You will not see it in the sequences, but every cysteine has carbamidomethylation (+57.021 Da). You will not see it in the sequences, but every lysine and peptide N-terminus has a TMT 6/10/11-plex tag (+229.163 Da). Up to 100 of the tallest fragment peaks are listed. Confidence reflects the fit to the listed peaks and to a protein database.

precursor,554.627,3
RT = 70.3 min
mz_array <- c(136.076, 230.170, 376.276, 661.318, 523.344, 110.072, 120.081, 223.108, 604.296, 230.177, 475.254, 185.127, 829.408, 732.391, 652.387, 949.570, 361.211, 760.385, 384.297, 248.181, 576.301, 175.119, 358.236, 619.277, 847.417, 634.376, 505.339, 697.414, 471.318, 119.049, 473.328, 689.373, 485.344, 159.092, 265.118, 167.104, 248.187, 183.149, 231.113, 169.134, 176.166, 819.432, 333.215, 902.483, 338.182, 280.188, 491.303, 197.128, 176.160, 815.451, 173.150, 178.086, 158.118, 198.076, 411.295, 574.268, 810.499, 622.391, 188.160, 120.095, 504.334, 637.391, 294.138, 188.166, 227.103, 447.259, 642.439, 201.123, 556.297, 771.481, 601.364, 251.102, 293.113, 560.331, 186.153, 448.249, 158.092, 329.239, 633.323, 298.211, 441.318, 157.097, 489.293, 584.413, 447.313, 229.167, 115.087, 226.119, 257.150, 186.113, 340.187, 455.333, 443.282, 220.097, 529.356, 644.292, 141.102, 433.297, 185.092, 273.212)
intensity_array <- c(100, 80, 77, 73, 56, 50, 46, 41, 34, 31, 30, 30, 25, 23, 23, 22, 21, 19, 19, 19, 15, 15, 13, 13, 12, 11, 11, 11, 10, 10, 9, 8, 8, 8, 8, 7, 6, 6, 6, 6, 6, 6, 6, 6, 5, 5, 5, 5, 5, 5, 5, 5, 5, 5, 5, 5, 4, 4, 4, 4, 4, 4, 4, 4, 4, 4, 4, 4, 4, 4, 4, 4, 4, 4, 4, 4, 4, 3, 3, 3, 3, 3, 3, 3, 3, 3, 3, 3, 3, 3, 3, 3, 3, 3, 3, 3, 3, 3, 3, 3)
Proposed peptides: {"MNEGVSYEFK": "99%"}
Formula: C69[13C]8H118N14[15N]2O22S
Calculated mass: 1660.8536 Da
Explained intensity: 58%
Source protein: Signal-induced proliferation-associated 1-like protein 1 (SIPA1L1, O43166)
Protein positions: 1050-1059
Species: Homo sapiens
Precursor neutral mass: 1660.859 Da
Fragment ions:
y1 376.276
y2 523.344
y3 652.387
y4 815.451
y5 902.483
b1 361.211
b2 475.254
b3 604.296
b4 661.318
b5 760.385
b6 847.417
y3-18 634.376
b4-17 644.292
b6-18 829.408
a1 333.215
a2 447.259
a3 576.301
a4 633.323
a5 732.391
internal-GV 157.097
internal-SY-28 223.108
internal-SY 251.102
internal-YE-28 265.118
internal-YE 293.113
F immonium 120.081
Y immonium 136.076
whole tag 230.170

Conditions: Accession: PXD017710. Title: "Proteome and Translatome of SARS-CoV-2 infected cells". organism=Homo sapiens. Sample details: run type: fraction series; material: cells; fraction: 4. The sample was digested using trypsin. Data were collected with HCD fragmentation on Q Exactive HF.